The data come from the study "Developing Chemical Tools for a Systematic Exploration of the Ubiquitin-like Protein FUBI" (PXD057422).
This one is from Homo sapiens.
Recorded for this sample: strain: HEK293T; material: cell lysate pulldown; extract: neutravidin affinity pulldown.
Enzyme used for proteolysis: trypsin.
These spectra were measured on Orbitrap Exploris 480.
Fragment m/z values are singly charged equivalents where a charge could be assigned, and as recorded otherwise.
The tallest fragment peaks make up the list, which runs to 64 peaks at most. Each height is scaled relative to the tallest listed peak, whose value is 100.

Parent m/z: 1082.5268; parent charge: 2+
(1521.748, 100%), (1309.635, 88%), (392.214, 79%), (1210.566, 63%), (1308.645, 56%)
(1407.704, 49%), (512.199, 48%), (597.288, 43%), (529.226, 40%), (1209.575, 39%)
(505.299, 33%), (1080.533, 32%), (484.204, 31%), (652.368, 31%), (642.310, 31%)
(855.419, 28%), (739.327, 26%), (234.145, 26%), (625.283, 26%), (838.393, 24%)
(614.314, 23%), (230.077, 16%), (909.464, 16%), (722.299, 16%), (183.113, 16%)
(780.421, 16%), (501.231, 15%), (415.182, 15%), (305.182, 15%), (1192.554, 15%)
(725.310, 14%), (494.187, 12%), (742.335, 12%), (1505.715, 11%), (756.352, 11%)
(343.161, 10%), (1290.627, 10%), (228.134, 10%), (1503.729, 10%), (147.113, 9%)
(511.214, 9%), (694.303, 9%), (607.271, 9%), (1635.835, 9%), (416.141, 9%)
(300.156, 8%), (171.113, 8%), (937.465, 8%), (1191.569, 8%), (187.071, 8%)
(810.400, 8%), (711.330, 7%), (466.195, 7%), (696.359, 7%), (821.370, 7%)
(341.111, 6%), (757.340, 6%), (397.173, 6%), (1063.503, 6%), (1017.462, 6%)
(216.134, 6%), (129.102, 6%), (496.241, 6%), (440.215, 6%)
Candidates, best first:
- LGEDNINVVEGNEQFISASK via the M+1 peak: highly likely
Molecular formula: C92H147N25O35
Calculated monoisotopic mass: 2162.0491 Da
Explained intensity: 70%
Backbone bonds with an ion: 17 of 19
Precursor neutral mass: 2163.039 Da (M+1 peak)
Order not fixed by the main ion series: L1-G2, G11-N12
Fragment matches: {"147.113": "y1+", "234.145": "y2+", "305.182": "y3+", "392.214": "y4+", "505.299": "y5+", "652.368": "y6+", "780.421": "y7+", "909.464": "y8+", "1080.533": "y10+", "1209.575": "y11+", "1308.645": "y12+", "1407.704": "y13+", "1521.748": "y14+", "171.113": "b2+", "300.156": "b3+", "415.182": "b4+", "529.226": "b5+", "642.310": "b6+", "756.352": "b7+", "855.419": "b8+", "129.102": "y1-H2O+", "216.134": "y2-H2O+", "1063.503": "y10-NH3+", "1191.569": "y11-H2O+", "1192.554": "y11-NH3+", "1290.627": "y12-H2O+", "397.173": "b4-H2O+", "511.214": "b5-H2O+", "512.199": "b5-NH3+", "625.283": "b6-NH3+", "739.327": "b7-NH3+", "838.393": "b8-NH3+", "937.465": "b9-NH3+", "501.231": "a5+", "614.314": "a6+", "187.071": "GE internal", "228.134": "NI internal", "230.077": "DN internal", "343.161": "DNI internal", "416.141": "GEDN internal"}